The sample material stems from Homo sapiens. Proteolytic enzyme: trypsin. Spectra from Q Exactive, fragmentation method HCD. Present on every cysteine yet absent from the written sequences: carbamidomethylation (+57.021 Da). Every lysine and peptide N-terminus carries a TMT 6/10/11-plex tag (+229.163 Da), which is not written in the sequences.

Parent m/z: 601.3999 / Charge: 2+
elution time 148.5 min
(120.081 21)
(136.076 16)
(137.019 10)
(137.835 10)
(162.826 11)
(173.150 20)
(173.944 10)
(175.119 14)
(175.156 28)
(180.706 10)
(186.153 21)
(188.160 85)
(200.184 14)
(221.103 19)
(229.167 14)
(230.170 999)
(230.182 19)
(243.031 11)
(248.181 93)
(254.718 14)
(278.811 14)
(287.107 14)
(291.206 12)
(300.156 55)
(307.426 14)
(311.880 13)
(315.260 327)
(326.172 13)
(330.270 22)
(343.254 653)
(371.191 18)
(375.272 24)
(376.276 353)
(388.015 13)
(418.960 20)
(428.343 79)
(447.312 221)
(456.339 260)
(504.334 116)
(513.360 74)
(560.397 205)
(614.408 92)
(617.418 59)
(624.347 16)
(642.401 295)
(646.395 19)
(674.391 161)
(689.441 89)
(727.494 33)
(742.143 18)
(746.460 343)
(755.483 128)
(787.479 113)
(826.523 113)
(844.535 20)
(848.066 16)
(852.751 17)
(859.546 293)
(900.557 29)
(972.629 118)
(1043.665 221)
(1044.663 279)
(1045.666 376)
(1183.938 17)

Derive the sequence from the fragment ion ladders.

The precursor at m/z 601.3999, charge 2+, has a neutral mass of 1200.785 Da.

Here is the y series, read from the C-terminus and starting from water plus a proton (19.018):
y1 376.276: +357.258 = K(+229.16)
y2 447.312: +71.036 = A
y3 560.397: +113.085 = L/I
y4 689.441: +129.044 = E
y5 746.460: +57.019 = G
y6 859.546: +113.086 = L/I
Interval from the last y ion to the full peptide (MH+): 342.25 = L/I with the terminal +229.16

b ions: N-terminus first, starting mass one proton (1.007):
b1 343.254: +342.247 = L/I with the terminal +229.16
b2 456.339: +113.085 = L/I
b3 513.360: +57.021 = G
b4 642.401: +129.041 = E
b5 755.483: +113.082 = L/I
b6 826.523: +71.040 = A
Delta (MH+ - H2O - last b): 357.26 = K(+229.16)

The assignment is LIGELAK, and calculation gives its mass as 1200.785 Da. Telling L from I takes more than these masses.

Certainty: confident
What each peak is: cleaved tag = 230.17; b1 = 343.25; y1 = 376.28; y5 = 746.46; a1 = 315.26; b4 = 642.40; y6 = 859.55; b2 = 456.34; y2 = 447.31; y3 = 560.40; b5 = 755.48; b6 = 826.52; a4 = 614.41; y4 = 689.44; a2 = 428.34; b3 = 513.36; int. IGE = 300.16; a5 = 727.49; int. GELA = 371.19